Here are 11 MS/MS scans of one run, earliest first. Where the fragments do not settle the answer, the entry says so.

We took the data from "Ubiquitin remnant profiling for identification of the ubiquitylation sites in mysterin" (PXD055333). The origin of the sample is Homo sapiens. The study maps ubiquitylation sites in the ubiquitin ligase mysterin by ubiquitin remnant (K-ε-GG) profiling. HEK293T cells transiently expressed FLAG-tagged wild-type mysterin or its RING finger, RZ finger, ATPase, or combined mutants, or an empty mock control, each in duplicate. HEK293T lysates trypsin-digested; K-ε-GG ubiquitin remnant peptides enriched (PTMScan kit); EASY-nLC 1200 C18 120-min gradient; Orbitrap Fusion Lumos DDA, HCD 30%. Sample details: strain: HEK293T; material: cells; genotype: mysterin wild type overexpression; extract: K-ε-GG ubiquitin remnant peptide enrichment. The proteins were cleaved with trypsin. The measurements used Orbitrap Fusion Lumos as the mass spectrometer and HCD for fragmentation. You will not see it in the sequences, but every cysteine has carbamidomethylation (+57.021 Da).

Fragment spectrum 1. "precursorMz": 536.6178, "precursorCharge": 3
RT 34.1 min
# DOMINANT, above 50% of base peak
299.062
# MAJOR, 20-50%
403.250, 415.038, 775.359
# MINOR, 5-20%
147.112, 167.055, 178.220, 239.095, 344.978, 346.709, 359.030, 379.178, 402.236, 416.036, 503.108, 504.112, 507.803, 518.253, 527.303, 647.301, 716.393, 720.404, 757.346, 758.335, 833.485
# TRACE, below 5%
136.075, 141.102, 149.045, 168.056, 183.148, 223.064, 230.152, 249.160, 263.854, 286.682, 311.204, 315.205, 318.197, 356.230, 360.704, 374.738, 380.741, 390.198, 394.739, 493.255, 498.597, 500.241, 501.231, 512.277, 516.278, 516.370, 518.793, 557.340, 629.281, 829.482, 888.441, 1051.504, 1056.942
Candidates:
1. KVSK(gg)YIQEQNEK, moderate, 80%
2. K(gg)VSKYIQEQNEK, very low, 15%
Localization is not certain.
Protein match: Golgin subfamily A member 7 (GOLGA7, Q7Z5G4)
Fragment ions under the best match: imm. Y (136.075); y1 (147.112); b3 (315.205); b5^2+ (360.704); y6-H2O^2+ (379.178); y3 (390.198); y4-H2O (500.241); y4-NH3 (501.231); y4 (518.253); b4 (557.340); y5-H2O (629.281); y5 (647.301); b5 (720.404); y6-H2O (757.346); y6-NH3 (758.335); y6 (775.359); b6 (833.485); y7 (888.441); y8 (1051.504)

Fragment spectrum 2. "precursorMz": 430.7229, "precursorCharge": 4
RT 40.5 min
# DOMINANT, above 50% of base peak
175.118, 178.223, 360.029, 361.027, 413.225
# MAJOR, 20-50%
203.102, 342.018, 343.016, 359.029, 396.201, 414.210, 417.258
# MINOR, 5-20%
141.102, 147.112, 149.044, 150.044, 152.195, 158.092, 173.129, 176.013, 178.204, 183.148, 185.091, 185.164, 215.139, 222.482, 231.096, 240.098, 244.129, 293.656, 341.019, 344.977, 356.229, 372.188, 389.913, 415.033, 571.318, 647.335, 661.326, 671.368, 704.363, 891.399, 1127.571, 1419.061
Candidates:
1. KGVAINM(ox)VTEEDK(gg)R, high, 90%
Backbone bonds with an ion: 4 of 13 | Protein match: Eukaryotic initiation factor 4A-I (EIF4A1, P60842)
Fragment ions: y1-NH3 (158.092); y1 (175.118); b4 (356.229); y2 (417.258); y4 (661.326)

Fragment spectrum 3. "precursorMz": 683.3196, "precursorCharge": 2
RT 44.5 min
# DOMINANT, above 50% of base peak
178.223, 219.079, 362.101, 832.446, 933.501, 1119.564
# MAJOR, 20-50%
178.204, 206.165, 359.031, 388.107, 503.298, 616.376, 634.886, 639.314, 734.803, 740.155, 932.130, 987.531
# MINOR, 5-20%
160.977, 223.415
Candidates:
1. DMDATSELK(gg)NK, moderate, 75%
2. DMDATSELKNK(gg), very low, 20%
Localization is not certain.
Protein match: ER membrane protein complex subunit 5 (MMGT1, Q8N4V1)
Fragment ions under the best match: a2 (219.079); b3 (362.101); y3 (503.298); y4 (616.376); y6 (832.446); y7 (933.501); y9 (1119.564)

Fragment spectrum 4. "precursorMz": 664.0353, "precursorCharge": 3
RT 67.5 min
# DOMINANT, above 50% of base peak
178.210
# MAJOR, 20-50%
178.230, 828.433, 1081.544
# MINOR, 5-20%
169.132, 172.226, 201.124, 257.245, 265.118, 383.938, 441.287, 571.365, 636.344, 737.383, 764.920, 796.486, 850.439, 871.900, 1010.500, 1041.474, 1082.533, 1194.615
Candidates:
1. RIVNAK(gg)IACLDFSLQK, high, 90%
Backbone bonds with an ion: 4 of 15 | Protein match: T-complex protein 1 subunit alpha (TCP1, P17987)
Fragment ions: y6 (737.383); b6 (796.486); y8 (1010.500); y9 (1081.544); y10 (1194.615)

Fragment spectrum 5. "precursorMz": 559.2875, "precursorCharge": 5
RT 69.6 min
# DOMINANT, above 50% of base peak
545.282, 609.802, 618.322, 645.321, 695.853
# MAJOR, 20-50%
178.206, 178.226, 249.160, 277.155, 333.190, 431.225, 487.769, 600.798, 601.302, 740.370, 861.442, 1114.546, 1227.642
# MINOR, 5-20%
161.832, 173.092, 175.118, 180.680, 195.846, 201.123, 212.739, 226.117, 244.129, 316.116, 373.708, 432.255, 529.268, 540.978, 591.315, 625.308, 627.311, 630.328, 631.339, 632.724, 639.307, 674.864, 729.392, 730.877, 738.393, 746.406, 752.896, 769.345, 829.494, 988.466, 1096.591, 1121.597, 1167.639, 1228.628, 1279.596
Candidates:
1. LYMK(gg)ARPFPDGLAEDIDKGEVSAR, very high, 99%
Backbone bonds with an ion: 14 of 23 | Protein match: Elongation factor 2 (EEF2, P13639)
Fragment ions: y1 (175.118); DK internal (244.129); a2 (249.160); b2 (277.155); AED internal (316.116); y3 (333.190); y7^2+ (373.708); y8^2+ (431.225); y4 (432.255); b7^2+ (487.769); y10^2+ (545.282); y11-H2O^2+ (600.798); y6-NH3 (601.302); y11^2+ (609.802); y6 (618.322); PFPDGL internal (627.311); y18^3+ (639.307); y12^2+ (645.321); b11^2+ (695.853); y7-NH3 (729.392); y7 (746.406); y8 (861.442); b8 (1121.597)

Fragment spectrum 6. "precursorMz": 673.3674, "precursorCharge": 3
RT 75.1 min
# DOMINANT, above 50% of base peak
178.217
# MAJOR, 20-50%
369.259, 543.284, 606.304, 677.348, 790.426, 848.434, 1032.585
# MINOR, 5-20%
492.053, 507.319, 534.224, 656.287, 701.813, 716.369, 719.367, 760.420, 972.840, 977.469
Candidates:
1. RVLPGK(gg)YLEEIATQMR, high, 90%
Backbone bonds with an ion: 4 of 15 | Protein match: ATP-dependent 6-phosphofructokinase, platelet type (PFKP, Q01813)
Fragment ions: b3 (369.259); y5 (606.304); y7 (848.434); y8 (977.469)

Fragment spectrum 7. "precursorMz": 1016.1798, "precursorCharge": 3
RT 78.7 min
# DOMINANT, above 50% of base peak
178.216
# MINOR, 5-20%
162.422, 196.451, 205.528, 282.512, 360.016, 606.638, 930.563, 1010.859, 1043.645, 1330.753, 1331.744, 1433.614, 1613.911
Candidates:
1. YGGPPPDSVYSGQQPSVGTEIFVGK(gg)IPR, low, 60%
Fragment ions: y7 (930.563); y8 (1043.645); y11 (1330.753); y14 (1613.911)

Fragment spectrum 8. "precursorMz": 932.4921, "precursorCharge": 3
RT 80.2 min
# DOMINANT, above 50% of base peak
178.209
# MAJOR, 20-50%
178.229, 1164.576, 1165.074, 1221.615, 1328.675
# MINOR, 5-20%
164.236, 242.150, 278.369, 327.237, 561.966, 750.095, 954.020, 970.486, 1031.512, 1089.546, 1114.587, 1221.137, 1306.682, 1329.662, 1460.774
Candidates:
1. LAGIINFQRPK(gg)DPNNLLNDWSQK, low, 55%
Fragment ions: b3 (242.150); y18^2+ (1164.576); y18^2+ iso1 (1165.074); y19^2+ (1221.137); y11 (1328.675)

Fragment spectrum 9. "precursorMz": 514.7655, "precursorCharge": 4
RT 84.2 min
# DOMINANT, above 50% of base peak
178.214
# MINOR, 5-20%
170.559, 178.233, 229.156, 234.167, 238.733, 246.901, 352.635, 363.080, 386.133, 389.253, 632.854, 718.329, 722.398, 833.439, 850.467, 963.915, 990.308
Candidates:
1. GRFQDNLDFIQWFK(gg)K, high, 90%
Backbone bonds with an ion: 4 of 14 | Protein match: Microtubule-associated protein RP/EB family member 2 (MAPRE2, Q15555)
Fragment ions: y2 (389.253); b6 (718.329); y4 (722.398); y5-NH3 (833.439); y5 (850.467)

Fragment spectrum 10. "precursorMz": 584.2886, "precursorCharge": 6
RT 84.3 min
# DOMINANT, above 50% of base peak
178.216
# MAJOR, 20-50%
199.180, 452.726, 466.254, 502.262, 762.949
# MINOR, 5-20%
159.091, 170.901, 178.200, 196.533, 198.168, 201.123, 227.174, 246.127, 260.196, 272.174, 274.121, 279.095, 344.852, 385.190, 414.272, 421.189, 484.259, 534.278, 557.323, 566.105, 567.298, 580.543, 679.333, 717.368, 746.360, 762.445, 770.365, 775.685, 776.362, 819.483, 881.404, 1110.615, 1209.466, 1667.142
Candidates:
1. CLFIK(gg)SSLLGSGDWHQYYDIVYM(ox)KPHGR, high, 85%
Backbone bonds with an ion: 7 of 27 | Protein match: E3 ubiquitin-protein ligase RNF213 (RNF213, Q63HN8)
Fragment ions: imm. W (159.091); a2 (246.127); b2 (274.121); b3 (421.189); y7^2+ (452.726); y4 (466.254); y8^2+ (502.262); b4 (534.278); y12-H2O^2+ (770.365); y19^3+ (775.685)

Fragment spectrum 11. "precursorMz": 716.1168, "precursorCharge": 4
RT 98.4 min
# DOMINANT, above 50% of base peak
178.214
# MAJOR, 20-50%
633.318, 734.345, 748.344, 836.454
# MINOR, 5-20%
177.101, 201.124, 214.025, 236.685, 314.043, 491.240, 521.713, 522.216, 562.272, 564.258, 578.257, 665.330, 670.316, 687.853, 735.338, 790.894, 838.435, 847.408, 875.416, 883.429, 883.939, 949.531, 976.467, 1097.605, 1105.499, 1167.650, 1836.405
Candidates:
1. WFHEHSAM(ox)LLAQLNAFLSK(gg)SSVSK, high, 85%
Backbone bonds with an ion: 9 of 23 | Protein match: E3 ubiquitin-protein ligase RNF213 (RNF213, Q63HN8)
Fragment ions: b8^2+ (521.713); b8^2+ iso1 (522.216); b9^2+ (578.257); b11^2+ (670.316); b12^2+ (734.345); b13^2+ (790.894); y7 (836.454); b15^2+ (883.429); b15^2+ iso1 (883.939); y8 (949.531); y10 (1167.650)